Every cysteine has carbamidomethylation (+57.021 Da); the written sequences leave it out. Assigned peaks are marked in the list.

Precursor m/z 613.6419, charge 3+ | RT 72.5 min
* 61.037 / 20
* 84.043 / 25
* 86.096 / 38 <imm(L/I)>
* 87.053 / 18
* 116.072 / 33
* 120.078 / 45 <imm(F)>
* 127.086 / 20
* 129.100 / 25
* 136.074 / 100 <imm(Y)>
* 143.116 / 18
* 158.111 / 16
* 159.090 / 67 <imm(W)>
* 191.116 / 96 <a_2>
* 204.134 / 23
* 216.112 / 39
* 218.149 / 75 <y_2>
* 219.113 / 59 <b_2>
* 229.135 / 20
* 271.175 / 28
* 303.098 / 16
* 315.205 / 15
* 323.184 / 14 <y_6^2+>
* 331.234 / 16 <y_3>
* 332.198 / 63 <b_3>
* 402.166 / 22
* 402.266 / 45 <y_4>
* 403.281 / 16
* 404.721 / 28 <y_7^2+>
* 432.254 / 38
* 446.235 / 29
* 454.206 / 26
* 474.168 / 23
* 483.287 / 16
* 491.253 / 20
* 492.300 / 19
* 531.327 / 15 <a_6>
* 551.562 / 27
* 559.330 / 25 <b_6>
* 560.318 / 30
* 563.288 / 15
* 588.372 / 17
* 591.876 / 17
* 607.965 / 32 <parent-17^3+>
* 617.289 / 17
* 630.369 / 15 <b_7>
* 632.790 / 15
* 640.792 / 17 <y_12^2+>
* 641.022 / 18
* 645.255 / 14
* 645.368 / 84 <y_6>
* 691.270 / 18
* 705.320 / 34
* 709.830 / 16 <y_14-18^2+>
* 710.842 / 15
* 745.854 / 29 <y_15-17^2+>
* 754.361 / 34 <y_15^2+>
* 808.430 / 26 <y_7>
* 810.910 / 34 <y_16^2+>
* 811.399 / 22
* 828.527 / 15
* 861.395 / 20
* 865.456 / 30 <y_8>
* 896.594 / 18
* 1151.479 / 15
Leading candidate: AFIAGVADDNGYGWAIAK 99%
PTMs: none
Chemical formula: C85H123N21O25
Mass error: +2.2 ppm
Cleavages seen: 10 of 17
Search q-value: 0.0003
Residues whose order the peaks leave open: A1-F2, A4-V6, D8-N10, G13-W14, A17-K18

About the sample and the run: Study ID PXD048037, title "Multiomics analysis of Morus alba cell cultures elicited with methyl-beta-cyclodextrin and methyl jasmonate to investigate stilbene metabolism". organism=Morus alba. Sample details: material: suspension culture cells; extract: total protein, phenol extraction, tryptic digest. Cleavage enzyme: trypsin. Spectra were recorded on 6550 iFunnel Q-TOF LC/MS using CID fragmentation.